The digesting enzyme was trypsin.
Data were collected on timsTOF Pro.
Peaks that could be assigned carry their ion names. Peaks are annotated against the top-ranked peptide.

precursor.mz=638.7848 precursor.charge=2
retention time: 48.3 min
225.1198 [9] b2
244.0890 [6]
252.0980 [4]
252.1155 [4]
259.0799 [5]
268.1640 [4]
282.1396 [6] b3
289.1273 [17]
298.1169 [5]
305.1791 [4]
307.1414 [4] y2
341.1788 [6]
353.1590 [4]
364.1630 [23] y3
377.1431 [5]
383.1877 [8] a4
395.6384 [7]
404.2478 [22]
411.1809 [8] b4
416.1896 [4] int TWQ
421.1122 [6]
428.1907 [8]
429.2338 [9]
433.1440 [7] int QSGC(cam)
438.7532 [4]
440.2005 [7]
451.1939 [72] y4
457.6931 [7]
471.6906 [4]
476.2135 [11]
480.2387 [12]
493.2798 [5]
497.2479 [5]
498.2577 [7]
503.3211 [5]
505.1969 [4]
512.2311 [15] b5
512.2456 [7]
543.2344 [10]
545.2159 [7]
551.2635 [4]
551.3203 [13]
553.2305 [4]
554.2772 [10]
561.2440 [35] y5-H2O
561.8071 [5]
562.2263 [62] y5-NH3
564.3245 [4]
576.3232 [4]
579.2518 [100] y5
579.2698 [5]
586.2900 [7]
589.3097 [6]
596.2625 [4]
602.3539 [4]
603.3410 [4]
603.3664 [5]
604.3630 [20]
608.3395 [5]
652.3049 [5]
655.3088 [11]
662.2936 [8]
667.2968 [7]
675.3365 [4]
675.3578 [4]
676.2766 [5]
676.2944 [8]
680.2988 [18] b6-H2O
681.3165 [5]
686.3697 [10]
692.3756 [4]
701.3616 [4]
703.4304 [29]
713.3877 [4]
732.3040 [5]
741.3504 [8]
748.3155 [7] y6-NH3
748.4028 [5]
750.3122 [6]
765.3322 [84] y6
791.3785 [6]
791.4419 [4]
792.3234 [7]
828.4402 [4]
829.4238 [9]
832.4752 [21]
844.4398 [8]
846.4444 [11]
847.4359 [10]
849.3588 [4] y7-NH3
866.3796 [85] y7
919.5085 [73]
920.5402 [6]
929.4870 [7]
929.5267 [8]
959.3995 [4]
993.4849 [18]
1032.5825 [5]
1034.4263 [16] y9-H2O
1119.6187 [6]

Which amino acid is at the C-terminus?
K = lysine.

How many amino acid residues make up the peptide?
The peptide is 11 residues long.

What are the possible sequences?
(pyro)-QLGETWQSGC(cam)K
Confidence: 99%

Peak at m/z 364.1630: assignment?
m/z 364.1630 is identified as y3, representing the last 3 residues (GCK), charge 1+.

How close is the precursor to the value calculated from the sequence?
Calculated m/z 638.7850 implies an error of -0.3 ppm.